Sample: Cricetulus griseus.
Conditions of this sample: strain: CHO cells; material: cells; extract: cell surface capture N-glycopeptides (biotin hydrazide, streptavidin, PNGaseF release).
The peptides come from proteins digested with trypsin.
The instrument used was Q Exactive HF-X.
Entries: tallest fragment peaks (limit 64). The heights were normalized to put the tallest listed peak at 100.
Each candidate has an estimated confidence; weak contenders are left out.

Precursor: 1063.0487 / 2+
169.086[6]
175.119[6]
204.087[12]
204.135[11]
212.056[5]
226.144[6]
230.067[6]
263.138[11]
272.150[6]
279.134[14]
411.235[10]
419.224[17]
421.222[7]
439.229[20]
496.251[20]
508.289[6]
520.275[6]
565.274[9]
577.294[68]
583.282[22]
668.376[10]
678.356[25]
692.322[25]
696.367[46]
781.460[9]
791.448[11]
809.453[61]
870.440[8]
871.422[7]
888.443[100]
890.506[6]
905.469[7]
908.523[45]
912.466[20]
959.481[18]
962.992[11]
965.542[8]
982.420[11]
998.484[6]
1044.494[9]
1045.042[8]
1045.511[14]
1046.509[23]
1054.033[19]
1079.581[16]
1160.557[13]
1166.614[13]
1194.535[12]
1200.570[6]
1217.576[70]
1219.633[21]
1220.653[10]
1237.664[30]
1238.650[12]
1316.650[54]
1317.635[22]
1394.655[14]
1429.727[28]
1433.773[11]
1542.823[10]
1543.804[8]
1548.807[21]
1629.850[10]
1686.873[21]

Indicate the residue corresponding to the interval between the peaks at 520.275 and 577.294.
The step is 57.019; glycine (G) has residue mass 57.021 and matches it.

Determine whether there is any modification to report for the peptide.
Yep: deamidation on N16.

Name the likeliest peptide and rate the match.
SLTHGSLIVGNSAPVN[+0.9840]GTSQGK (0.99)

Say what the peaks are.
204.135	y2+
411.235	a4+
419.224	y4+
421.222	b4-H2O+
439.229	b4+
496.251	b5+
520.275	y5+
565.274	b6-H2O+
577.294	y6+
583.282	b6+
668.376	a7+
678.356	b7-H2O+
692.322	y7+
696.367	b7+
781.460	a8+
791.448	b8-H2O+
809.453	b8+
870.440	y9-H2O+
871.422	y9-NH3+
888.443	y9+
890.506	b9-H2O+
908.523	b9+
912.466	y19++
959.481	y10+
962.992	y20++
965.542	b10+
1046.509	y11+
1054.033	precursor-H2O++
1079.581	b11+
1160.557	y12+
1166.614	b12+
1217.576	y13+
1219.633	b13-H2O+
1237.664	b13+
1316.650	y14+
1429.727	y15+
1433.773	b15+
1542.823	y16+
1548.807	b16+
1629.850	y17+
1686.873	y18+